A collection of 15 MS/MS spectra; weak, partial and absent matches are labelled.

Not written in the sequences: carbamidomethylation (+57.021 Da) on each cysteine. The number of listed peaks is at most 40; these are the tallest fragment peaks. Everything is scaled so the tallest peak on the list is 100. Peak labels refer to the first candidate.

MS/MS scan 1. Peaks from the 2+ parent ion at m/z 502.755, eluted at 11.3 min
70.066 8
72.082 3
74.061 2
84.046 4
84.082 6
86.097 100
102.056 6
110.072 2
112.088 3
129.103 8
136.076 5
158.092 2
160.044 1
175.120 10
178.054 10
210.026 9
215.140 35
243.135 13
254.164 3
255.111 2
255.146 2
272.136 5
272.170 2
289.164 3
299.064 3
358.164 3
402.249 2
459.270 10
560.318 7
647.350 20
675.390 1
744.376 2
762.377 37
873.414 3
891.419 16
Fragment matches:
mz,ion
175.120,y1 +R
289.164,y2 +N
402.249,y3 +L
459.270,y4 +G
560.318,y5 +T
647.350,y6 +S
762.377,y7 +D
891.419,y8 +E
243.135,b2 +IE
358.164,b3 +D
158.092,y1-NH3
272.136,y2-NH3
873.414,y8-H2O
215.140,a2
74.061,Imm-T
84.046,Imm-E-H2O
86.097,Imm-L/I
102.056,Imm-E
112.088,Imm-R-NH3
Top hit: IEDSTGLNR (prob. 0.99)
Mods: none
Observed mass: 1003.495 Da

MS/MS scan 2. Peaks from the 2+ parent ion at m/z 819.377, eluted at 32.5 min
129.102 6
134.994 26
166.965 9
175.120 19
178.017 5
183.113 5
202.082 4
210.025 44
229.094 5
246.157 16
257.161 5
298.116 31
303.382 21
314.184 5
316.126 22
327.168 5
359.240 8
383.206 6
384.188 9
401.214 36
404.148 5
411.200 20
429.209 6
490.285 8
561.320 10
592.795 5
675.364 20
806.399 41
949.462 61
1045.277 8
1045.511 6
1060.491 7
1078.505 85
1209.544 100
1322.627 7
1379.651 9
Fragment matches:
mz,ion
175.120,y1 +R
246.157,y2 +A
359.240,y3 +L
490.285,y4 +M
561.320,y5 +A
675.364,y6 +N
806.399,y7 +M
949.462,y8 +E[Methyl]
1078.505,y9 +E
1209.544,y10 +M
1322.627,y11 +L
1379.651,y12 +G
202.082,b3 +SGG
316.126,b5 +GG
429.209,b6 +L
1060.491,y9-H2O
298.116,b5-H2O
411.200,b6-H2O
401.214,a6
229.094,internal-GGGG
404.148,internal-MEE[Methyl]
Top hit: SGGGGLMEE[Methyl]MNAMLAR (prob. 0.90)
Mods: methylation on E9
Observed mass: 1636.739 Da

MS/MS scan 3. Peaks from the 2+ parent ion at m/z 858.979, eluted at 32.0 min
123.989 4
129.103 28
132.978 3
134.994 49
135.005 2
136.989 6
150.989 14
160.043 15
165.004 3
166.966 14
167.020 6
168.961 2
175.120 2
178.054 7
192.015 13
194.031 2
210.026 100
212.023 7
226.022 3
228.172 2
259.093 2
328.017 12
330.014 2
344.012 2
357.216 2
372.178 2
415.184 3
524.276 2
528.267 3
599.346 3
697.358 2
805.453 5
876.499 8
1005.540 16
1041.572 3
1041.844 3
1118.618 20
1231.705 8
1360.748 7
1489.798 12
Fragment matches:
mz,ion
175.120,y1 +R
805.453,y6
876.499,y7 +A
1005.540,y8 +E
1118.618,y9 +I
1231.705,y10 +I
1360.748,y11 +E
1489.798,y12 +E
228.172,b2 +VK
357.216,b3 +E
599.346,b5 +EI
1041.572,b9-H2O
372.178,internal-EEI
Top hit: VKEEIIEAFVQE[Methyl]LR (prob. 0.85)
Mods: methylation on E12
Observed mass: 1715.943 Da

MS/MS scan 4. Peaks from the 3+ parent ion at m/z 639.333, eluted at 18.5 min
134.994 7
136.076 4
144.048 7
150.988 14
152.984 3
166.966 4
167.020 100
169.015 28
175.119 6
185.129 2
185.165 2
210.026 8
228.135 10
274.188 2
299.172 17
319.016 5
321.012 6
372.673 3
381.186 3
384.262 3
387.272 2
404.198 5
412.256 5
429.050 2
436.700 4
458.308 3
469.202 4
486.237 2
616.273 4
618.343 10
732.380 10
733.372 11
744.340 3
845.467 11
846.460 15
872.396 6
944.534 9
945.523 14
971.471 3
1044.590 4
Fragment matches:
mz,ion
175.119,y1 +R
274.188,y2 +V
387.272,y3 +I
458.308,y4 +A
618.343,y5 +C
733.372,y6 +N[Deamidated]
846.460,y7 +I
945.523,y8 +V
1044.590,y9 +V
404.198,b3 +KM[Oxidation]Q
616.273,b5 +PD
744.340,b6 +Q
372.673,b6++
872.396,b7 +Q
436.700,b7++
971.471,b8 +V
486.237,b8++
469.202,internal-QPDQ
Top hit: KM[Oxidation]QPDQQVVIN[Deamidated]CAIVR (prob. 0.95)
Mods: oxidation on M2 and deamidation on N11
Observed mass: 1914.977 Da

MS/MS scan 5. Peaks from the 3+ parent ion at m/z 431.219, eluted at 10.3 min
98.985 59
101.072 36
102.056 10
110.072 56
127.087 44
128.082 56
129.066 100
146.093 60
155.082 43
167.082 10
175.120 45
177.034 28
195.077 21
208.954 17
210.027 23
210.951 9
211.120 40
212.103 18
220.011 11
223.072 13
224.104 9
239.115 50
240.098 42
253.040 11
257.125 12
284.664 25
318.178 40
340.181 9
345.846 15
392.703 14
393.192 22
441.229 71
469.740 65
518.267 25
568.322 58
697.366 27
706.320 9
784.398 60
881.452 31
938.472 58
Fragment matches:
mz,ion
175.120,y1 +R
318.178,y2 +E[Methyl]
568.322,y4 +HI
284.664,y4++
697.366,y5 +E
784.398,y6 +S
392.703,y6++
881.452,y7 +P
441.229,y7++
938.472,y8 +G
469.740,y8++
518.267,y9++ +P
345.846,y9+++
257.125,b2 +QQ
340.181,y5-H2O++
239.115,b2-H2O
240.098,b2-NH3
393.192,b4-H2O
706.320,b7-H2O
101.072,a1
127.087,internal-PG-CO
155.082,internal-PG
102.056,Imm-E
110.072,Imm-H
Top hit: QQPGPSEHIE[Methyl]R (prob. 0.90)
Mods: methylation on E10
Observed mass: 1290.635 Da

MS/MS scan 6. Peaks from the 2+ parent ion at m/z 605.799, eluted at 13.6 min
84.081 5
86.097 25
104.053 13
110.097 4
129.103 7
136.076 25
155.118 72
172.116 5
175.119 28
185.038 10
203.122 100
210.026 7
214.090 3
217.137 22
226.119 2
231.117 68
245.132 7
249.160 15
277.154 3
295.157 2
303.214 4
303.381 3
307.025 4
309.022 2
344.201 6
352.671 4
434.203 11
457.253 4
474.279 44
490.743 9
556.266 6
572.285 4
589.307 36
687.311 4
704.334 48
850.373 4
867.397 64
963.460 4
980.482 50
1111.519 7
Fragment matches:
mz,ion
175.119,y1 +R
303.214,y2 +K
474.279,y4 +GN
589.307,y5 +D
295.157,y5++
704.334,y6 +D
352.671,y6++
867.397,y7 +Y
434.203,y7++
980.482,y8 +L
490.743,y8++
1111.519,y9 +M
556.266,y9++
231.117,b2 +VM
344.201,b3 +L
457.253,y4-NH3
572.285,y5-NH3
687.311,y6-NH3
850.373,y7-NH3
963.460,y8-NH3
203.122,a2
217.137,internal-ML-CO
245.132,internal-ML
249.160,internal-LY-CO
277.154,internal-LY
84.081,Imm-K-NH3
86.097,Imm-L/I
104.053,Imm-M
136.076,Imm-Y
Top hit: VMLYDDGNKR (prob. 0.99)
Mods: none
Observed mass: 1209.583 Da
Termini: one end was not made by the enzyme

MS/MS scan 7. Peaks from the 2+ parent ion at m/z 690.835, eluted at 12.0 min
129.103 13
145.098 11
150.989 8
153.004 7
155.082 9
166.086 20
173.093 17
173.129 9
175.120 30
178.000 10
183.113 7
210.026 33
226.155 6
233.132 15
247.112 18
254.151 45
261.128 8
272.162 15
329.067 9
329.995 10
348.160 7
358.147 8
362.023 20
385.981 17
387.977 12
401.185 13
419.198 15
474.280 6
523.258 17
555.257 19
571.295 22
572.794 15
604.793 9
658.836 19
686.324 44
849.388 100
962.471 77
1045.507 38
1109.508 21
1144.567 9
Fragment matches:
mz,ion
175.120,y1 +R
474.280,y4 +GNK
571.295,y5 +D[Dehydrated]
686.324,y6 +D
849.388,y7 +Y
962.471,y8 +L
1109.508,y9 +M[Oxidation]
555.257,y9++
604.793,y10++ +V
173.093,b2 +AT
272.162,b3 +V
419.198,b4 +M[Oxidation]
1045.507,y9-CH4SO
523.258,y9-CH4SO++
572.794,y10-CH4SO++
155.082,b2-H2O
254.151,b3-H2O
401.185,b4-H2O
145.098,a2
658.836,precursor-CH4SO++
233.132,internal-M[Oxidation]L-CO
247.112,internal-VM[Oxidation]
261.128,internal-M[Oxidation]L
348.160,internal-TVM[Oxidation]
Top hit: ATVM[Oxidation]LYDD[Dehydrated]GNKR (prob. 0.90)
Mods: oxidation on M4 and dehydration on D8
Observed mass: 1379.655 Da

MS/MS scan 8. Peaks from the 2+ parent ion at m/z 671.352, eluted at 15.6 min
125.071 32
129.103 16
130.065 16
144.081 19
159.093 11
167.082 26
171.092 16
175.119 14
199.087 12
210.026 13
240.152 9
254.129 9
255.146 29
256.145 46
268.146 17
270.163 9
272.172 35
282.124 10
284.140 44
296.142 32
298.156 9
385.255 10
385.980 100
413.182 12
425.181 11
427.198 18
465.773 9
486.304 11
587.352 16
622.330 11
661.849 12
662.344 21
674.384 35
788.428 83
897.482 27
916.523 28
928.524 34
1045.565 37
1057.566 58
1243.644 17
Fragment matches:
mz,ion
175.119,y1 +R
587.352,y4 +KFH
674.384,y5 +S
788.428,y6 +N
916.523,y7 +K
425.181,b4
661.849,precursor-H2O++
662.344,precursor-NH3++
Top hit: GFGYKNSKFHR isolated at M+1 (prob. 0.99)
Mods: none
Observed mass: 1340.689 Da (M+1 peak)

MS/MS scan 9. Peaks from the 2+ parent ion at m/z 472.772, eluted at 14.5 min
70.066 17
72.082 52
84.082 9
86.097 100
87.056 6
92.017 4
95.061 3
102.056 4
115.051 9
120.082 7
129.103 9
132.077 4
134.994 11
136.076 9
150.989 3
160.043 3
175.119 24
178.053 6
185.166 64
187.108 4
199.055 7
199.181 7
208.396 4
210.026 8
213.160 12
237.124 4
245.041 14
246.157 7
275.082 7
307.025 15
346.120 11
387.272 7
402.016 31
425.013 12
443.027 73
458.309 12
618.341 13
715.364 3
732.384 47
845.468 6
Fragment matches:
mz,ion
175.119,y1 +R
387.272,y3 +IV
458.309,y4 +A
618.341,y5 +C
732.384,y6 +N
845.468,y7 +I
213.160,b2 +VI
715.364,y6-NH3
185.166,a2
275.082,internal-NC
346.120,internal-NCA
72.082,Imm-V
86.097,Imm-L/I
87.056,Imm-N
Top hit: VINCAIVR (prob. 0.99)
Mods: only the fixed ones
Observed mass: 943.529 Da
Termini: one end was not made by the enzyme

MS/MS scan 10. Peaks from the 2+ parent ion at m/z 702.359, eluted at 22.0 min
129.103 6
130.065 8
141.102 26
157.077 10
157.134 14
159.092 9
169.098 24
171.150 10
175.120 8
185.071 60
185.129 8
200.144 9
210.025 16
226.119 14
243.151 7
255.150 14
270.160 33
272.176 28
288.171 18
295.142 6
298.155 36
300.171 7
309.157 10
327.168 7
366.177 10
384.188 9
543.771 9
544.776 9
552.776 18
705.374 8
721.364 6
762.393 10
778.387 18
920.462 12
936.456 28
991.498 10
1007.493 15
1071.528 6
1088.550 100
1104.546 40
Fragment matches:
mz,ion
175.120,y1 +R
721.364,y6
778.387,y7 +G
936.456,y9 +GT
1007.493,y10 +A
1104.546,y11 +P
552.776,y11++
300.171,b2 +WL
543.771,y11-H2O++
272.176,a2
226.119,internal-PAG
327.168,internal-PAGT
384.188,internal-PAGTG
159.092,Imm-W
Top hit: WLPAGTGP[Oxidation]QAFSR (prob. 0.65)
Observed mass: 1402.703 Da

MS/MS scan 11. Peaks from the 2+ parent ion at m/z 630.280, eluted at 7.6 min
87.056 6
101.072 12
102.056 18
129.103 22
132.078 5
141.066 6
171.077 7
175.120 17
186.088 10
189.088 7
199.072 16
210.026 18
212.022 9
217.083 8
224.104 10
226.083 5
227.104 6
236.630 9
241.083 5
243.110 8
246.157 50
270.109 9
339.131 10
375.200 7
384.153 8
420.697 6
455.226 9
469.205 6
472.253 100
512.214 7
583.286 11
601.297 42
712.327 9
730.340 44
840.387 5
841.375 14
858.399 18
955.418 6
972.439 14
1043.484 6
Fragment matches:
mz,ion
175.120,y1 +R
246.157,y2 +A
375.200,y3 +E
472.253,y4 +P
601.297,y5 +E
730.340,y6 +E
858.399,y7 +Q
972.439,y8 +N
1043.484,y9 +A
217.083,b2 +ES
455.226,y4-NH3
583.286,y5-H2O
712.327,y6-H2O
840.387,y7-H2O
841.375,y7-NH3
420.697,y7-H2O++
955.418,y8-NH3
199.072,b2-H2O
270.109,b3-H2O
384.153,b4-H2O
512.214,b5-H2O
102.056,a1
189.088,a2
186.088,internal-AN
227.104,internal-EP
243.110,internal-NQ
87.056,Imm-N
101.072,Imm-Q
Top hit: ESANQEEPEAR (prob. 0.99)
Mods: none
Observed mass: 1258.545 Da
Termini: one end was not made by the enzyme

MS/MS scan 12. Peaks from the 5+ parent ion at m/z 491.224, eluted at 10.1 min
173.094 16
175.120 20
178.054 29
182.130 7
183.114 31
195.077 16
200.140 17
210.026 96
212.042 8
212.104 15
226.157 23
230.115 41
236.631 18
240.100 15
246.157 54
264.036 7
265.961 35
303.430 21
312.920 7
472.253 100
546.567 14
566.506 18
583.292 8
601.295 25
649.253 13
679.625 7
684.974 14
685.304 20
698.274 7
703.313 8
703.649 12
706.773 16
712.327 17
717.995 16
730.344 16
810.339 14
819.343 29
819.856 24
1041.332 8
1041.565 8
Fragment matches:
mz,ion
175.120,y1 +R
246.157,y2 +A
472.253,y4 +PE
236.631,y4++
601.295,y5 +E
730.344,y6 +E
649.253,y11++
706.773,y12++ +D
819.343,y14++ +PK
546.567,y14+++
684.974,y18+++
717.995,y19+++ +V
173.094,b2 +AT
583.292,y5-H2O
712.327,y6-H2O
810.339,y14-H2O++
212.104,internal-TQ-H2O
226.157,internal-PK
230.115,internal-TQ
685.304,y18+++ M+1
Top hit: ATQVGEKTPKDESANQEEPEAR with a calcium ion in place of two protons (+37.947 Da) (unlocalised) (prob. 0.90)
Observed mass: 2451.084 Da

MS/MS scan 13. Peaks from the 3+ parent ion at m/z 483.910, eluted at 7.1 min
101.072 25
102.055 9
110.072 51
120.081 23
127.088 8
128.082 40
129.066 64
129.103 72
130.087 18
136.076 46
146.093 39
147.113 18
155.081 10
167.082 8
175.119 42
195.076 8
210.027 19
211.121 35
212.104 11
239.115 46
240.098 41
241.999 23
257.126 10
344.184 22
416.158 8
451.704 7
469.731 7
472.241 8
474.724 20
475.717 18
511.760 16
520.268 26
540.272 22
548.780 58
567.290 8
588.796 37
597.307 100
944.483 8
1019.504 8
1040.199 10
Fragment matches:
mz,ion
175.119,y1 +R
520.268,y8++
548.780,y9++ +G
597.307,y10++ +P
257.126,b2 +QQ
511.760,y8-NH3++
540.272,y9-NH3++
588.796,y10-NH3++
239.115,b2-H2O
240.098,b2-NH3
101.072,a1
127.088,internal-PG-CO
155.081,internal-PG
102.055,Imm-E
110.072,Imm-H
Top hit: QQPGP[Oxidation]SEHIERR (prob. 0.20); QQPGPSEH[Oxidation]IERR (prob. 0.15)
Observed mass: 1448.708 Da

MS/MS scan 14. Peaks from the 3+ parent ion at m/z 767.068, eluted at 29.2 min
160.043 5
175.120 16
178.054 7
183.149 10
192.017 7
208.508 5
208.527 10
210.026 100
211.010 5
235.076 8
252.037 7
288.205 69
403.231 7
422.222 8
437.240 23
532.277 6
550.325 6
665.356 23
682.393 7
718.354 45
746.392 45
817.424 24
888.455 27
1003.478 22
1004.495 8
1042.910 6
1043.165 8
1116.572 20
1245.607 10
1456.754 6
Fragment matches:
mz,ion
175.120,y1 +R
288.205,y2 +I
403.231,y3 +D
532.277,y4 +E
718.354,y5 +W
817.424,y6 +V
888.455,y7 +A
1003.478,y8 +D
1116.572,y9 +L
1245.607,y10 +E
235.076,b2 +SM[Oxidation]
746.392,b7
422.222,b8++ +P
682.393,b7-CH4SO
437.240,internal-PPIE
550.325,internal-PPIEL
665.356,internal-PPIELD
Top hit: SM[Oxidation]LKQAAPPIELDAVWEDIR isolated at M+1 (prob. 0.99)
Mods: oxidation on M2
Observed mass: 2298.182 Da (M+1 peak)

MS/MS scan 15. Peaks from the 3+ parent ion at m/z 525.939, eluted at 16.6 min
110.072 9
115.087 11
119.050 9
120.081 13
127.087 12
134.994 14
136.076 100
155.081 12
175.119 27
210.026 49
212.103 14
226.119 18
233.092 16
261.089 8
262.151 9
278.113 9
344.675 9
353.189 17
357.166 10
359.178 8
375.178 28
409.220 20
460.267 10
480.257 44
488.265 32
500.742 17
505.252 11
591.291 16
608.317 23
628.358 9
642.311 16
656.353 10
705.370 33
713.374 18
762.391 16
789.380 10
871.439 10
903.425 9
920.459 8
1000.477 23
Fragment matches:
mz,ion
175.119,y1 +R
262.151,y2 +S
409.220,y3 +F
480.257,y4 +A
608.317,y5 +Q
705.370,y6 +P
353.189,y6++
762.391,y7 +G
920.459,y9 +GT
375.178,b2 +RW[Dioxidation]
488.265,b3 +L
656.353,b5 +PA
713.374,b6 +G
871.439,b8 +TG
591.291,y5-NH3
344.675,y6-NH3++
903.425,y9-NH3
357.166,b2-H2O
460.267,a3
628.358,a5
127.087,internal-GP-CO
155.081,internal-GP
226.119,internal-PQ
120.081,Imm-F
Top hit: RW[Dioxidation]LPAGTGPQAFSR (prob. 0.90)
Mods: dioxidation on W2
Observed mass: 1574.795 Da

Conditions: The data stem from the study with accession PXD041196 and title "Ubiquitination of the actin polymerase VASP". Sample origin: Homo sapiens. Protein digestion was performed with trypsin. Mass spectrometer Q Exactive HF, fragmentation HCD.